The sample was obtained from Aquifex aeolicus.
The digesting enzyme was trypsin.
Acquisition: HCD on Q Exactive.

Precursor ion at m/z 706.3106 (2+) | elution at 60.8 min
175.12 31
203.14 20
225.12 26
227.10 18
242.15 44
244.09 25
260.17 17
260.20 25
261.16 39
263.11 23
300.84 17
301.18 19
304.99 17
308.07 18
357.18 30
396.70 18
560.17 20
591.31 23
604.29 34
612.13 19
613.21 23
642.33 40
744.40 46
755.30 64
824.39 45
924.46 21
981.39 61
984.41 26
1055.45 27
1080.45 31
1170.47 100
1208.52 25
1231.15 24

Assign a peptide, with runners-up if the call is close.
IQDAC[+57.0215]GYDIDNK
Conf.: 99%

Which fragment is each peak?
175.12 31 none
203.14 20 none
225.12 26 b2-NH3
227.10 18 none
242.15 44 b2
244.09 25 none
260.17 17 none
260.20 25 none
261.16 39 y2
263.11 23 none
300.84 17 none
301.18 19 none
304.99 17 none
308.07 18 none
357.18 30 b3
396.70 18 none
560.17 20 none
591.31 23 none
604.29 34 y5
612.13 19 none
613.21 23 none
642.33 40 none
744.40 46 none
755.30 64 none
824.39 45 y7
924.46 21 none
981.39 61 none
984.41 26 y8
1055.45 27 y9
1080.45 31 none
1170.47 100 y10
1208.52 25 none
1231.15 24 none

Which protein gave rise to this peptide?
Flagellar biosynthesis protein FlhF (flhF, O67266), residues 130 to 141.

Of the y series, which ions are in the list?
y2, y5, y7, y8, y9 and y10.

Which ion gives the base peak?
Assignment for m/z 1170.47: y10, i.e. the last 10 residues (DACGYDIDNK), charge 1+.

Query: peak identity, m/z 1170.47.
The signal at m/z 1170.47 is annotated y10: the last 10 residues (DACGYDIDNK), charge 1+.